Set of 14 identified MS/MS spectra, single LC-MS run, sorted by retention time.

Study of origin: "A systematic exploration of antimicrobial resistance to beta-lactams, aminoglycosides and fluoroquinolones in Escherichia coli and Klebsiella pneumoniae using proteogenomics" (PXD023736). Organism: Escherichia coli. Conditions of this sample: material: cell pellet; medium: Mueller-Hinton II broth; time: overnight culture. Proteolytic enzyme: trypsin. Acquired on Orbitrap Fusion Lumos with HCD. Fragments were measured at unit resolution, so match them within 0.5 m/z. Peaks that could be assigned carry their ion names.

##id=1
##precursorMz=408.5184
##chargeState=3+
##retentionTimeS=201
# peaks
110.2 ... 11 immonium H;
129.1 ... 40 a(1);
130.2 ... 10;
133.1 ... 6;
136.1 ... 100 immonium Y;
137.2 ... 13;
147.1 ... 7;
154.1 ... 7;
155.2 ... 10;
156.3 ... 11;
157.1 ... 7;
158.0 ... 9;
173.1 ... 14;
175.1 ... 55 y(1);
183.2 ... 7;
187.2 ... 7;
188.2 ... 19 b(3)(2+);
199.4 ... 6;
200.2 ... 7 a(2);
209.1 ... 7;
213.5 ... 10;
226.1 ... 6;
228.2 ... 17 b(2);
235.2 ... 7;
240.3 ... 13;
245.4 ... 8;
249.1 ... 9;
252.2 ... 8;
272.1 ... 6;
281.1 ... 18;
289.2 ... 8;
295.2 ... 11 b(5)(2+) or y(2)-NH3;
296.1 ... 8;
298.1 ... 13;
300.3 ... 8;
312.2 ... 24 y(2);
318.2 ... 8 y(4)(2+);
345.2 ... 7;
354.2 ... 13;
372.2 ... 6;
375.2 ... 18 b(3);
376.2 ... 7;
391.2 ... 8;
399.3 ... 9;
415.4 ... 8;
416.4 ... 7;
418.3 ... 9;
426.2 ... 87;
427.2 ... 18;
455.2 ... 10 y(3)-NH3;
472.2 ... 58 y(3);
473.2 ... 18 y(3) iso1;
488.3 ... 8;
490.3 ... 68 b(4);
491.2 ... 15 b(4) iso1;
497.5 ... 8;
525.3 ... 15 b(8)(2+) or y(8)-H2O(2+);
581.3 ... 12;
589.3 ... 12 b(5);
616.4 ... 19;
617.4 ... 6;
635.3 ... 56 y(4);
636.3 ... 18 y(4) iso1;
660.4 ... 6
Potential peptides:
* RAM(ox)DVYC(cam)HR | 99%
Chemical formula: C49H78N18O15S2; Precursor mass error: -0.1 ppm; Matched intensity: 55%; Observed mass: 1222.533 Da

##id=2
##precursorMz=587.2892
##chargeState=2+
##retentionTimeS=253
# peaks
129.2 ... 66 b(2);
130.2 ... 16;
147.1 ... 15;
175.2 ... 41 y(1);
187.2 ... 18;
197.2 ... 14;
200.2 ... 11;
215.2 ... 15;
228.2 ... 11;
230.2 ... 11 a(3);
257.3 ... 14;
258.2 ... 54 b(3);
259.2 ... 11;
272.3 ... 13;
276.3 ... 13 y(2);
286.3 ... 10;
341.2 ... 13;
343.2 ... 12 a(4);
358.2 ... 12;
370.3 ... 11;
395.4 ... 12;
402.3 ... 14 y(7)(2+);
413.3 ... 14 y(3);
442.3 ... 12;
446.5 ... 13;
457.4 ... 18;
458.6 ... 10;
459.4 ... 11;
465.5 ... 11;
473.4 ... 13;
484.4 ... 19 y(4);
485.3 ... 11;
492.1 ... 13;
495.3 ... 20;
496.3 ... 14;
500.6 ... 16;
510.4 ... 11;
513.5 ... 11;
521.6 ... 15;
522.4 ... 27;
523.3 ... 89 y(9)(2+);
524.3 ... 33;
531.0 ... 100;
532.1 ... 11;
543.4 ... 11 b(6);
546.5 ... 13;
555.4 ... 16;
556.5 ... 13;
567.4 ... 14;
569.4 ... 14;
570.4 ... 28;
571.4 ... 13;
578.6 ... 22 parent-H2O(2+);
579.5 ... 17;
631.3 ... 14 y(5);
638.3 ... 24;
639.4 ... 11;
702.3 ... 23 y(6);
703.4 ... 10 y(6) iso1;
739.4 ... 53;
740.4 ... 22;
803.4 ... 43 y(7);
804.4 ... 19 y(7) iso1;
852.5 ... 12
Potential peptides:
* AGEITAM(ox)AHTR | 99%
Chemical formula: C47H80N16O17S; Precursor mass error: +2.6 ppm; Matched intensity: 37%; Observed mass: 1172.564 Da

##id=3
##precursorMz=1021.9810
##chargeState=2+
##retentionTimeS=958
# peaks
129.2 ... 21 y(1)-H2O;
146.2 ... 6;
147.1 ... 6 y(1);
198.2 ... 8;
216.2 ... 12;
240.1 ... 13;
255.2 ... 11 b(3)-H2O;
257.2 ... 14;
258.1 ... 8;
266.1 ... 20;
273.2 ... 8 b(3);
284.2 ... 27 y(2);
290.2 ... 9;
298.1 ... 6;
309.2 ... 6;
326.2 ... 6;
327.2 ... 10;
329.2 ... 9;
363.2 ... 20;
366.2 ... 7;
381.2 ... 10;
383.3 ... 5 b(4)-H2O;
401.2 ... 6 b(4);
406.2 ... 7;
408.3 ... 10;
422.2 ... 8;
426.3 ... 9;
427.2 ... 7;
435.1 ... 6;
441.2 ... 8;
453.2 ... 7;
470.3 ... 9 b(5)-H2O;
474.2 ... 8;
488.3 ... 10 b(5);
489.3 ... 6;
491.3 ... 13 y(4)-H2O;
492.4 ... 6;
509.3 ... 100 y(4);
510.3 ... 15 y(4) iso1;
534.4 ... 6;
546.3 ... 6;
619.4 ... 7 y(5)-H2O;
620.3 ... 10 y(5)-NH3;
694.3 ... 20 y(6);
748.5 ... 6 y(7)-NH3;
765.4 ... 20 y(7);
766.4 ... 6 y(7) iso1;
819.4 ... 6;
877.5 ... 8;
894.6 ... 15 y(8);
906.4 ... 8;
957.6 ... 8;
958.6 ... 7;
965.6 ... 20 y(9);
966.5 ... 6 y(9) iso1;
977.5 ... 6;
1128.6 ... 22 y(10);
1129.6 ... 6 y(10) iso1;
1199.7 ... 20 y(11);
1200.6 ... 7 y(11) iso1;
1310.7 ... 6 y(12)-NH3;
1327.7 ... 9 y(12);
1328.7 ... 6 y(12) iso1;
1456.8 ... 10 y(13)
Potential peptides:
* GSQQSVEQAYAEAGQPQHK | 99%
Chemical formula: C85H131N27O32; Precursor mass error: +1.0 ppm; Matched intensity: 59%; Observed mass: 2041.947 Da

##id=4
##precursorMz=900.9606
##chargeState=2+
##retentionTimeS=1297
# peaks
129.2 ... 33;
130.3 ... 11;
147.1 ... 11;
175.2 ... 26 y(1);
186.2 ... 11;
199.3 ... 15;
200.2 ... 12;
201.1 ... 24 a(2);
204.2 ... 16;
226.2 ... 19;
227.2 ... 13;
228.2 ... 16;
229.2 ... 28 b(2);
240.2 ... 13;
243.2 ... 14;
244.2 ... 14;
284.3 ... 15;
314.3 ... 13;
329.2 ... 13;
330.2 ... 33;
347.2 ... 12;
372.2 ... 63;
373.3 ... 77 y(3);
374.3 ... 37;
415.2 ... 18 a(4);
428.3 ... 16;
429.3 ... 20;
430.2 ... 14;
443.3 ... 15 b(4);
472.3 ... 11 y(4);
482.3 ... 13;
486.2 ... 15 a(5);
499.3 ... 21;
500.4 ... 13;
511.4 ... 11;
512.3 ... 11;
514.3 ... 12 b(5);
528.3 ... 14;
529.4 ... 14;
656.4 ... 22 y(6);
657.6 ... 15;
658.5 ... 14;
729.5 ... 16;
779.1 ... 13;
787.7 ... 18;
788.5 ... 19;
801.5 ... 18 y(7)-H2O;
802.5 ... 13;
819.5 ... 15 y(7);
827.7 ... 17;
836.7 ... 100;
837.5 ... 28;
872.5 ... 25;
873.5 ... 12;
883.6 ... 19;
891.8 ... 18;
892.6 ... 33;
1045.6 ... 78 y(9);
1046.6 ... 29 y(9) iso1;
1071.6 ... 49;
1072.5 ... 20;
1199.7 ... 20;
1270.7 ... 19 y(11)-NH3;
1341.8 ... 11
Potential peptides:
* VEVDANKPEYPSVTPR | 99%
Chemical formula: C79H125N21O27; Precursor mass error: +0.7 ppm; Matched intensity: 29%; Observed mass: 1799.907 Da

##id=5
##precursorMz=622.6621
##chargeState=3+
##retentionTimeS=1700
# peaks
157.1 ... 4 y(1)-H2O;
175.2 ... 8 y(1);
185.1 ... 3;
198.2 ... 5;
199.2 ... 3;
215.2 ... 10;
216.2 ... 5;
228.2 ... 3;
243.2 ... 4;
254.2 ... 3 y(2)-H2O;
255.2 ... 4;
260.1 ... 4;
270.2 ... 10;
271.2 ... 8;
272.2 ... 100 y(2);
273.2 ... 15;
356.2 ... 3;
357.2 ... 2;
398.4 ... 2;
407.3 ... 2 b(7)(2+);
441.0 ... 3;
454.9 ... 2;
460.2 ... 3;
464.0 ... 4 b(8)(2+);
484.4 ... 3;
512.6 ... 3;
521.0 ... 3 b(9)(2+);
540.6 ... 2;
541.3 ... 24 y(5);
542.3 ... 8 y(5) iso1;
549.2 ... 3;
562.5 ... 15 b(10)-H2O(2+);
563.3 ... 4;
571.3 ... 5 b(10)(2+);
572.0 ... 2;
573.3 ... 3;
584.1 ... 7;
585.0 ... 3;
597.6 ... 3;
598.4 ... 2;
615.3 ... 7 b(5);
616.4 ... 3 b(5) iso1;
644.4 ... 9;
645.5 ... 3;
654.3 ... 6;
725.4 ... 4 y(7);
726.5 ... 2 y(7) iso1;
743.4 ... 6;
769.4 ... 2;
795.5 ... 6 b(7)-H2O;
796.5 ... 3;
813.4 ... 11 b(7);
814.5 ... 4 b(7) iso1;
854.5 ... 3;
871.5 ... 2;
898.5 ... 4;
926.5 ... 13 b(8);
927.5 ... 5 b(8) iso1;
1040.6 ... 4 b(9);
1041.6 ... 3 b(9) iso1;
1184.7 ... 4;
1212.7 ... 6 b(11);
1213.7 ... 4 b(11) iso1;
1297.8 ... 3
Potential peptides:
* LDRTEPTLNTAIPGDPR | 99%
Chemical formula: C79H132N24O28; Precursor mass error: +0.1 ppm; Matched intensity: 60%; Observed mass: 1864.964 Da

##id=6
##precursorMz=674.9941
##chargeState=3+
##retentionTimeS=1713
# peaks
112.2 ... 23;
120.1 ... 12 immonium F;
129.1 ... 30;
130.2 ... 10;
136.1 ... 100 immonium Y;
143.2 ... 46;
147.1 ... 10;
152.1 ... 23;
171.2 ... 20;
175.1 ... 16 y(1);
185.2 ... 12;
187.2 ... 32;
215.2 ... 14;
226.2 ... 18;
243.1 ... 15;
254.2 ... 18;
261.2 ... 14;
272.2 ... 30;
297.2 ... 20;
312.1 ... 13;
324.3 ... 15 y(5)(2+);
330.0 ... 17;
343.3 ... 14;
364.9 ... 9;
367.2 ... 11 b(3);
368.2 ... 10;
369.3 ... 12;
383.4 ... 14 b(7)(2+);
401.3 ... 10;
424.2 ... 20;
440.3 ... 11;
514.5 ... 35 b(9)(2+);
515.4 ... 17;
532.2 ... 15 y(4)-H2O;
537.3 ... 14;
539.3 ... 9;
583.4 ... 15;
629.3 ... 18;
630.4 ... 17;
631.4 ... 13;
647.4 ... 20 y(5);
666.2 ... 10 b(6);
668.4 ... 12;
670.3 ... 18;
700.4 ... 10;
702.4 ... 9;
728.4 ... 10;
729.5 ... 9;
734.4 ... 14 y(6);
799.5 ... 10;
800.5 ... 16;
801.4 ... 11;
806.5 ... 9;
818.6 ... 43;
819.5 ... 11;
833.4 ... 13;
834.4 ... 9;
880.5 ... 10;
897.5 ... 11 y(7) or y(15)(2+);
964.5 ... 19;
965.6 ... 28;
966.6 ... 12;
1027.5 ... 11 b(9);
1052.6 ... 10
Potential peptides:
* KTHNQGVFDVYSPDM(ox)LR | 99%
Chemical formula: C88H135N25O28S; Precursor mass error: -1.2 ppm; Matched intensity: 26%; Observed mass: 2021.960 Da

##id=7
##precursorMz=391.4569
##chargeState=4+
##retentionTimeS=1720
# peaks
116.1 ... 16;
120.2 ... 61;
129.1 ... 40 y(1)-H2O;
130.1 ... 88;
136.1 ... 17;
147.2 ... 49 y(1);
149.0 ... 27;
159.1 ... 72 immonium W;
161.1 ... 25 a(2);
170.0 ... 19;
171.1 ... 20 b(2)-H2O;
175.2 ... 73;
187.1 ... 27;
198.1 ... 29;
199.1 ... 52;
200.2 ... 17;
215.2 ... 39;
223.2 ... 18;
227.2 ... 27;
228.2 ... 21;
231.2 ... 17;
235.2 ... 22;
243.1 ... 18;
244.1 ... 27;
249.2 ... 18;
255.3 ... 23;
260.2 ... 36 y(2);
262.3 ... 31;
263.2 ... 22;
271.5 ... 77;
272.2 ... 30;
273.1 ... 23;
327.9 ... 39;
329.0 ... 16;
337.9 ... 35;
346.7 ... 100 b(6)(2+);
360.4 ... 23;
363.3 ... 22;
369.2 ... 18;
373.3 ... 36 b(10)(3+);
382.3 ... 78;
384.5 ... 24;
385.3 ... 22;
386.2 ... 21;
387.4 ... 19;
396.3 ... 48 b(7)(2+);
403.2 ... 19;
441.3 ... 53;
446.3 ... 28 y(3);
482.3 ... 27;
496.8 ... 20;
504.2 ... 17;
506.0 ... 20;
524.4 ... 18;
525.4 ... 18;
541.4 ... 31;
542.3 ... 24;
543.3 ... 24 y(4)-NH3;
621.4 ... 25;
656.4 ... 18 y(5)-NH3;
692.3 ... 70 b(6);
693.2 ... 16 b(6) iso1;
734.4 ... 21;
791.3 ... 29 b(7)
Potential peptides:
* TSNHHDVVLNWLK | 90%
Chemical formula: C70H107N21O20; Precursor mass error: -1.0 ppm; Matched intensity: 30%; Observed mass: 1561.798 Da

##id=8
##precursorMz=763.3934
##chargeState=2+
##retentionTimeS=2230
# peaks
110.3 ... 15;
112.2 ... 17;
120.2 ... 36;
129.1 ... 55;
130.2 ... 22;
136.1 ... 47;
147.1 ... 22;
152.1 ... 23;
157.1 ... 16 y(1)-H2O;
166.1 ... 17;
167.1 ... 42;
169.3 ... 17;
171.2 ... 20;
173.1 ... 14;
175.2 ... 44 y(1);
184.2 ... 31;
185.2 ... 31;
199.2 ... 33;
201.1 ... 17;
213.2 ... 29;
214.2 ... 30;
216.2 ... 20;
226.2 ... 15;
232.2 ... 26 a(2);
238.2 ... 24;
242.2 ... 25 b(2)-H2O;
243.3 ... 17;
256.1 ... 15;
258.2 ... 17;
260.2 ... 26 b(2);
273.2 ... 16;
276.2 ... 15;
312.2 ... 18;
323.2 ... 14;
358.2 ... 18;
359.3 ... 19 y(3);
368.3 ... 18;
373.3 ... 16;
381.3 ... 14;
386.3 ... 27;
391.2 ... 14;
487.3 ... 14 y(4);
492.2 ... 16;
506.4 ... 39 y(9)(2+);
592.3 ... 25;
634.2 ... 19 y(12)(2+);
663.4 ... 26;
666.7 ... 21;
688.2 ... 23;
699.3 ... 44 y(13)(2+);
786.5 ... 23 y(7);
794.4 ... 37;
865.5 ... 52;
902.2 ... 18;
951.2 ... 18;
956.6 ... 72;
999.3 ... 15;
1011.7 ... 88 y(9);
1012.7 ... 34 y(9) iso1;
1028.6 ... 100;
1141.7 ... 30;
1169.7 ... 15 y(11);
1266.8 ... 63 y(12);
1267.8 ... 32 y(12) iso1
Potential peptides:
* QMPSAPQGLEQLAR | 99%
Chemical formula: C64H108N20O21S; Precursor mass error: +0.3 ppm; Matched intensity: 30%; Observed mass: 1524.772 Da

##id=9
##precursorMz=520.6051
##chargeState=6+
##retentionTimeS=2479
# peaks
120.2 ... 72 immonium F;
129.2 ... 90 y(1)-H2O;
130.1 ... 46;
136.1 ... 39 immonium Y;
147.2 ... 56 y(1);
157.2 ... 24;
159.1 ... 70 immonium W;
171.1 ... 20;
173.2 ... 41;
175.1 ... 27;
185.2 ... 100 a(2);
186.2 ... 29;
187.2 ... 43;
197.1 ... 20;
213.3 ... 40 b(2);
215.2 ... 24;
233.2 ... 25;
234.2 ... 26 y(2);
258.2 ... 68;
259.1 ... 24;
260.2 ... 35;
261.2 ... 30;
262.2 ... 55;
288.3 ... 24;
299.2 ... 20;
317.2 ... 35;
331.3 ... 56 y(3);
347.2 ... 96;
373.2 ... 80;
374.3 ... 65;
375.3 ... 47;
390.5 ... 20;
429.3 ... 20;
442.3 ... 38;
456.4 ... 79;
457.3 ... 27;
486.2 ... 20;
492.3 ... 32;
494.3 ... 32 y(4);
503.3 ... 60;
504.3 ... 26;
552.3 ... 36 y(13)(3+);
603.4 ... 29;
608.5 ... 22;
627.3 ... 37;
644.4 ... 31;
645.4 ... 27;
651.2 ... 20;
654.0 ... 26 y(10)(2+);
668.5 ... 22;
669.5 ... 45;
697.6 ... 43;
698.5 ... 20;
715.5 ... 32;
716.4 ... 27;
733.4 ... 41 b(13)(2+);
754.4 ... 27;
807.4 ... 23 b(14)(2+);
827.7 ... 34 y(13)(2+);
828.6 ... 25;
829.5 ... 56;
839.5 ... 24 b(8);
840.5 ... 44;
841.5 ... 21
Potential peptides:
* VLGKPQTDPTLEWFLSHC(cam)HIHKYPSK | 90%
Chemical formula: C144H216N38O38S; Precursor mass error: +0.4 ppm; Matched intensity: 31%; Observed mass: 3117.587 Da

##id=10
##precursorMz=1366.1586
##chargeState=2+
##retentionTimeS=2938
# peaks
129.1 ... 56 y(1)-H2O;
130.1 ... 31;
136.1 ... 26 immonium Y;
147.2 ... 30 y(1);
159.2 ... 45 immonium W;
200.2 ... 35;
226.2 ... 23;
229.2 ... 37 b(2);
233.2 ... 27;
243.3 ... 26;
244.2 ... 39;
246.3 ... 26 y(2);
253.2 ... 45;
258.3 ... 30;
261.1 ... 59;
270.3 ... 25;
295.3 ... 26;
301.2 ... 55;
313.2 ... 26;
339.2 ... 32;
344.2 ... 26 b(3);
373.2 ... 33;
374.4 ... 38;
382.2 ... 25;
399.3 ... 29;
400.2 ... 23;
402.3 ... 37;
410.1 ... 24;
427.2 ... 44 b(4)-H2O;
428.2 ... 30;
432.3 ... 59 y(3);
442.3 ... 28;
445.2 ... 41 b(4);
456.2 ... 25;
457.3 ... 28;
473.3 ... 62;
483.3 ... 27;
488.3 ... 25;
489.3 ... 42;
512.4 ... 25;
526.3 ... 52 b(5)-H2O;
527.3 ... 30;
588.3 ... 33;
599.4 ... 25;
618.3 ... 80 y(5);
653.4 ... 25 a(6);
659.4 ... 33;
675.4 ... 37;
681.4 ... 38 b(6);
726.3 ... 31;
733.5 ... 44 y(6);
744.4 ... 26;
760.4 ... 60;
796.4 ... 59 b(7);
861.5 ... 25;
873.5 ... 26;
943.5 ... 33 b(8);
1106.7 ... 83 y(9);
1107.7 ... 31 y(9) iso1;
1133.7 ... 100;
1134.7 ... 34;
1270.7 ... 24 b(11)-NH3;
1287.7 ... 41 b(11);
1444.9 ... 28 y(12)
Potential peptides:
* NNDTVHDFTKDPIQPYIDGEWVK | 99%
Chemical formula: C123H179N31O40; Precursor mass error: +3.7 ppm; Matched intensity: 39%; Observed mass: 2730.303 Da

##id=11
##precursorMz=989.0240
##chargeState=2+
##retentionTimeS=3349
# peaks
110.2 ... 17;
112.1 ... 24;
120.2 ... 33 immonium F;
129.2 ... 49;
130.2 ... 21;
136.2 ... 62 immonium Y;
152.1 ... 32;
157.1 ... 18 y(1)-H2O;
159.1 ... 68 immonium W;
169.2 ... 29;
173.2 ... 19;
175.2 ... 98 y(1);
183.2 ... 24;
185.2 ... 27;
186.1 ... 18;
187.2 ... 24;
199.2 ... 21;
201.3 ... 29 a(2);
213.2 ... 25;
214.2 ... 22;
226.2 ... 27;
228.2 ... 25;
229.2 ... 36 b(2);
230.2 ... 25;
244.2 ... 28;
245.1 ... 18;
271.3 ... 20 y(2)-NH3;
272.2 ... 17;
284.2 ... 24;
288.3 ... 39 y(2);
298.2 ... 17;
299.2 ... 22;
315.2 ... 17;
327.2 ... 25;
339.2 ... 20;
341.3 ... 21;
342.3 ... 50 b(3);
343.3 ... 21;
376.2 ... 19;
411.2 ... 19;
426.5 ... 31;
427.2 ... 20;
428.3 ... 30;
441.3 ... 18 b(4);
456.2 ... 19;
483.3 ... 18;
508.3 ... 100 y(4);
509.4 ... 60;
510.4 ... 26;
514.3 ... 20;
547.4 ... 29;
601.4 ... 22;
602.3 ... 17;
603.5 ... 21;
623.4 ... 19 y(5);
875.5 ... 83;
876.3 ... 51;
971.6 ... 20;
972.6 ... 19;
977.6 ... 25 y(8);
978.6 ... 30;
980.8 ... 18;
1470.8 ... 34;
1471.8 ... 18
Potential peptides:
* LDLVQFQRPAWDGYLR | 99%
Chemical formula: C92H137N25O24; Precursor mass error: +3.3 ppm; Matched intensity: 32%; Observed mass: 1976.033 Da

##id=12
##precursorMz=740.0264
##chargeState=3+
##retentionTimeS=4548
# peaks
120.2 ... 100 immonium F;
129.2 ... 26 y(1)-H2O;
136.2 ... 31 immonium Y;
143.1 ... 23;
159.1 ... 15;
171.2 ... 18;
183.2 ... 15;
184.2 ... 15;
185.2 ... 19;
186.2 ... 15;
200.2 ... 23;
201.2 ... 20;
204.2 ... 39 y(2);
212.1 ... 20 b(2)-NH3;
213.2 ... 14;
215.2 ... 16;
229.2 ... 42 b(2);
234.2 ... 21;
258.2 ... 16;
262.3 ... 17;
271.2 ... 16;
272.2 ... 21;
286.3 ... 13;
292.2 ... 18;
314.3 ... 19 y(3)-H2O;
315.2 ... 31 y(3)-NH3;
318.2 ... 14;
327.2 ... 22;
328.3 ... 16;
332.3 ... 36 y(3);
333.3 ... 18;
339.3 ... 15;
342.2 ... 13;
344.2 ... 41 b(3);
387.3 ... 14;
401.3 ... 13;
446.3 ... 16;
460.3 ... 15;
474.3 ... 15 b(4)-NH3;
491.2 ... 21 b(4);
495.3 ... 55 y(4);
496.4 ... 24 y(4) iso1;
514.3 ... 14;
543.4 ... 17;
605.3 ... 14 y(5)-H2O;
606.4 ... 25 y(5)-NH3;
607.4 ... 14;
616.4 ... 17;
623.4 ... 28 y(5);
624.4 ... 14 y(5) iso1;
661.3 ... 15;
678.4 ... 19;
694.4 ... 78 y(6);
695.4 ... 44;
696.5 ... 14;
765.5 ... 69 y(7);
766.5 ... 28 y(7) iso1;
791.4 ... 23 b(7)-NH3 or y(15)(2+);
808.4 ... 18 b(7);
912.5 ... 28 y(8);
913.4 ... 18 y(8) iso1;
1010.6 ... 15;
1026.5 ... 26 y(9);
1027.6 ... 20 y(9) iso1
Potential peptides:
* NNDFFGLVDGLNFAAQYQGK | 99%
Chemical formula: C101H144N26O31; Precursor mass error: +3.7 ppm; Matched intensity: 58%; Observed mass: 2217.057 Da

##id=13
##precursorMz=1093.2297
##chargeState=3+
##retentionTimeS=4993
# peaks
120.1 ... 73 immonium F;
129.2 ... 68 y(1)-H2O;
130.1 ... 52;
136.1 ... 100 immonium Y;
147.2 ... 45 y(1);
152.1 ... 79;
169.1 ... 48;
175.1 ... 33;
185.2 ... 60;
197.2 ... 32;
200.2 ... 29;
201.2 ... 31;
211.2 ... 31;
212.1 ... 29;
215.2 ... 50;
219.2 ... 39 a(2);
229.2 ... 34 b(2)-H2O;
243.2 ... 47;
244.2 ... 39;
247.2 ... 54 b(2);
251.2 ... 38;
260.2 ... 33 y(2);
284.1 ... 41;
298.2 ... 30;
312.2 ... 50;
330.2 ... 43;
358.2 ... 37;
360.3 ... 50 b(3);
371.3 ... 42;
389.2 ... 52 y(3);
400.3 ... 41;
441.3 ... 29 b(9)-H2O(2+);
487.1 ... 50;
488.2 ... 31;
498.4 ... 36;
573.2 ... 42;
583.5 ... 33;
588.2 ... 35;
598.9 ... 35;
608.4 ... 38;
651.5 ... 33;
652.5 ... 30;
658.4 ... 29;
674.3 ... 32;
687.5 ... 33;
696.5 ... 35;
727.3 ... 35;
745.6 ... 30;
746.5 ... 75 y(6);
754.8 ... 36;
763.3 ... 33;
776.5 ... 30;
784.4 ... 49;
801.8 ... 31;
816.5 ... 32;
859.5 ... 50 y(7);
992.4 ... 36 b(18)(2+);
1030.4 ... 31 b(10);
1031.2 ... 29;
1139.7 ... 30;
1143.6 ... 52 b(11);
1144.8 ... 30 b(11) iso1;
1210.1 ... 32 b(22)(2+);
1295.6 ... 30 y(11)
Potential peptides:
* FVLSNGHGSMLIYSLLHLTGYDLPMEELK | 90%
Chemical formula: C150H233N35O43S2; Precursor mass error: +3.3 ppm; Matched intensity: 35%; Observed mass: 3276.667 Da

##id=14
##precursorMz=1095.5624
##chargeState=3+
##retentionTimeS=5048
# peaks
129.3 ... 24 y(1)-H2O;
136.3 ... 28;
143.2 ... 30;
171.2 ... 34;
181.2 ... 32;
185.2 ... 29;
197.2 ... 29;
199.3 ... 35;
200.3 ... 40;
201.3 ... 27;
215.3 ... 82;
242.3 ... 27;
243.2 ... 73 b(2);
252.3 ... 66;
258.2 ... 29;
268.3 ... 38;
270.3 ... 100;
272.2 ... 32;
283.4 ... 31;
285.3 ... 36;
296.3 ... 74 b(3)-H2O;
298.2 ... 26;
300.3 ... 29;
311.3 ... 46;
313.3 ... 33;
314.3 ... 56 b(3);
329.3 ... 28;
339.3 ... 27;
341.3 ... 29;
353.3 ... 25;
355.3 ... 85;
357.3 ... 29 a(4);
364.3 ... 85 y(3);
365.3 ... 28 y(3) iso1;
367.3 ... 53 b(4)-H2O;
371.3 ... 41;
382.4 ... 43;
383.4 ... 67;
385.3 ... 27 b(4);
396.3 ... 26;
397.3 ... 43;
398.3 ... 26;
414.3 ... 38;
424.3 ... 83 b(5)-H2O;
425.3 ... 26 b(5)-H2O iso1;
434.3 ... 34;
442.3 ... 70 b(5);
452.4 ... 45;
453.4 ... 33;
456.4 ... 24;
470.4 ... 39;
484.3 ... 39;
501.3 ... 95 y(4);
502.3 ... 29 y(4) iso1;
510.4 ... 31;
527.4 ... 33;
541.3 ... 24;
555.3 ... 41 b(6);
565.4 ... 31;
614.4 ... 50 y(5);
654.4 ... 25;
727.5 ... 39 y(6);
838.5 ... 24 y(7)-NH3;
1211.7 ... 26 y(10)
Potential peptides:
* ELAAGLPTAISLASTDQTFADDLQQLLHC(cam)GK | 90%
Chemical formula: C142H230N38O49S; Precursor mass error: +7.9 ppm; Matched intensity: 35%; Observed mass: 3283.665 Da